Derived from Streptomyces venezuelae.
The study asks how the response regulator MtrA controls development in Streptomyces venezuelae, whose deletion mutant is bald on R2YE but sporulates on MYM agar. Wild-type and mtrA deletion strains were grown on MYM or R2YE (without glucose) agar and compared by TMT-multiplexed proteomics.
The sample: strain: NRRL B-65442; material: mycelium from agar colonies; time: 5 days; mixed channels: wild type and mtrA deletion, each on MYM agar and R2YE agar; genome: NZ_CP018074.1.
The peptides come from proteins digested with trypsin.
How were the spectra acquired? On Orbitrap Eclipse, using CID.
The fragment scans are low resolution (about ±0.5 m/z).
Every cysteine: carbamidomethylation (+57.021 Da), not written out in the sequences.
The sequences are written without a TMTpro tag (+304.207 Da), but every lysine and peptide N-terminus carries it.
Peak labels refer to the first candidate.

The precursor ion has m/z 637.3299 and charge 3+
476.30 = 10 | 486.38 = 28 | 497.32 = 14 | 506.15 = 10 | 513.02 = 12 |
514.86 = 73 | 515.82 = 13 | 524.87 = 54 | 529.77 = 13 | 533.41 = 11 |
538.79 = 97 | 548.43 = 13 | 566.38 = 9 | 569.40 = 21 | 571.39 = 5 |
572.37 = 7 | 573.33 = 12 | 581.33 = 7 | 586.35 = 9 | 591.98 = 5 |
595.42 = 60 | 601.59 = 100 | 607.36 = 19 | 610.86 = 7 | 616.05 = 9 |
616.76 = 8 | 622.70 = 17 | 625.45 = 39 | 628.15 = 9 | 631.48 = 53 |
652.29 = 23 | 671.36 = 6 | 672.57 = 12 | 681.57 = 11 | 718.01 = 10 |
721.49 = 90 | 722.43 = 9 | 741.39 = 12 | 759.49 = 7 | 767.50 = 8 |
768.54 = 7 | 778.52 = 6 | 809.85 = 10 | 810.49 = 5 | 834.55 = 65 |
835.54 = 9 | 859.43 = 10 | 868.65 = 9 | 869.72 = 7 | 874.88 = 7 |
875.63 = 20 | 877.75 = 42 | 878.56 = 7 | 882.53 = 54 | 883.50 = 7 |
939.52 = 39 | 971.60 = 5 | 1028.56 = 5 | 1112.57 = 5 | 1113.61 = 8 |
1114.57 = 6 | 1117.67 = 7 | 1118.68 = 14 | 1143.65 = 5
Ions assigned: 476.30 [y4]; 607.36 [y5 +M]; 721.49 [y6 +N]; 834.55 [y7 +L]; 971.60 [y8 +H]; 486.38 [y8^2]; 1028.56 [y9 +G]; 514.86 [y9^2]; 1143.65 [y10 +D]; 572.37 [y10^2]; 671.36 [y12^2 +PT]; 569.40 [b2 +TY]; 767.50 [b4 +PT]; 882.53 [b5 +D]; 939.52 [b6 +G]; 538.79 [b7^2 +H]; 595.42 [b8^2 +L]; 652.29 [b9^2 +N]; 718.01 [b10^2 +M]; 868.65 [b13^2 +TTV]; 586.35 [b8-H2O^2]; 759.49 [b11-H2O^2]; 631.48 [precursor-H2O^3]; 722.43 [y6+i]; 835.54 [y7+i]; 883.50 [b5+i]
First choice: TYPTDGHLNMTTVR (99%)
Mods: only the fixed ones | Monoisotopic mass: 1908.9688 Da | Error: -0.5 ppm | Matched intensity: 56% | Cleavages seen: 9 of 13 | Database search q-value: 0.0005 | From protein: endopeptidase La (DEJ46_13065, A0A5P2AUP1) | Residues the ladder does not order: T1-Y2, P3-T4, T11-V13